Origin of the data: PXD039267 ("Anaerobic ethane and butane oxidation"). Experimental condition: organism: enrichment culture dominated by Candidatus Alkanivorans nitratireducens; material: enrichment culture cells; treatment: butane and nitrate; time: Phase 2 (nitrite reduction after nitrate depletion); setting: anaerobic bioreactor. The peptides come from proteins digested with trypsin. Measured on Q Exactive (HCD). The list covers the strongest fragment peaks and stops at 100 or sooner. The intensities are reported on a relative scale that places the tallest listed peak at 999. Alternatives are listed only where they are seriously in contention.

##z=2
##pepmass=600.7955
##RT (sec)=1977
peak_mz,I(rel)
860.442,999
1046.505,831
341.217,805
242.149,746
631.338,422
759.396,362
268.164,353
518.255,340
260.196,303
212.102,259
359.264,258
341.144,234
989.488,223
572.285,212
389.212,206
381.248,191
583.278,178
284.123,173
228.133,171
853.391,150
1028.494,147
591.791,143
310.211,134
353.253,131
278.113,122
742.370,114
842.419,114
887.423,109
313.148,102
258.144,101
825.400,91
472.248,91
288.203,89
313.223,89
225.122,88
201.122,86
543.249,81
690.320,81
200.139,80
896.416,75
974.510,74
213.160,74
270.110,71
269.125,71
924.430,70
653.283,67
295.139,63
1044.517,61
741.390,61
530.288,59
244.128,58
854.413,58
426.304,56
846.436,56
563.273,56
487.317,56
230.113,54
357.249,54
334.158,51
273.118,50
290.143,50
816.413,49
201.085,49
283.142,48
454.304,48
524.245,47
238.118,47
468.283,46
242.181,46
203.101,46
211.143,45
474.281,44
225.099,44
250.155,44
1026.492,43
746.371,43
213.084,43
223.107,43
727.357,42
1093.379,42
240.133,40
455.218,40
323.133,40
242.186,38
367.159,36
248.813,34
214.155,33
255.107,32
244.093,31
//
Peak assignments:
- 290.143: y2
- 389.212: y3
- 518.255: y4
- 631.338: y5
- 759.396: y6
- 860.442: y7
- 989.488: y8
- 1046.505: y9
- 572.285: y10²⁺
- 212.102: b3
- 341.144: b4
- 273.118: y2-NH3
- 741.390: y6-H2O
- 742.370: y6-NH3
- 1028.494: y9-H2O
- 563.273: y10-H2O²⁺
- 323.133: b4-H2O
- 313.148: a4
- 591.791: parent-H2O²⁺
- 214.155: int. QL-CO
- 230.113: int. TQ
- 242.149: int. QL
- 284.123: int. PGE
ID: GPGETQLEVDR
Posterior probability: 99%
PTMs: none; Theoretical neutral mass: 1199.5782 Da; Cleavages seen: 9 of 10; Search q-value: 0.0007; Precursor neutral mass: 1199.576 Da; Residues whose order the peaks leave open: D10-R11